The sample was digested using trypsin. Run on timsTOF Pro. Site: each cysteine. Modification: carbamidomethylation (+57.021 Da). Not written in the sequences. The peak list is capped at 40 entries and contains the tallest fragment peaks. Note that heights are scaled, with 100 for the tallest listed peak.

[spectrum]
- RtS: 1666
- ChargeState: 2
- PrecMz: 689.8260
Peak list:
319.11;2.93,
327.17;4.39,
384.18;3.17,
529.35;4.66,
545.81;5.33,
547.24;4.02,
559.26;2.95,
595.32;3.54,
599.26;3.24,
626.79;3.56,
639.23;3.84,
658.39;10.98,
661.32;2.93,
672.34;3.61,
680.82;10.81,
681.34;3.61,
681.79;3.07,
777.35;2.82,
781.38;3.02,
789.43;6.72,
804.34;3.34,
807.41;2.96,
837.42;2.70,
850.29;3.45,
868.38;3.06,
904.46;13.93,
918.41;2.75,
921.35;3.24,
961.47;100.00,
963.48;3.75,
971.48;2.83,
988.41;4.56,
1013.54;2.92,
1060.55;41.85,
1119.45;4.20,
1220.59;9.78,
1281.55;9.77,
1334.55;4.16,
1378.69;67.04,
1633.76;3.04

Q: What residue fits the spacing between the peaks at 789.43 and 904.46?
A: The peaks are 115.03 apart, matching aspartate (D) with residue mass 115.03.

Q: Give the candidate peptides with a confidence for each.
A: TGCVGDMEALGIR (0.99)

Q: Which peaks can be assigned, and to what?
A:
529.35 → y5
658.39 → y6
789.43 → y7
904.46 → y8
961.47 → y9
1060.55 → y10
1220.59 → y11
850.29 → b8
921.35 → b9
680.82 → precursor-H2O++

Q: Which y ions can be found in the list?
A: y5, y6, y7, y8, y9, y10 and y11.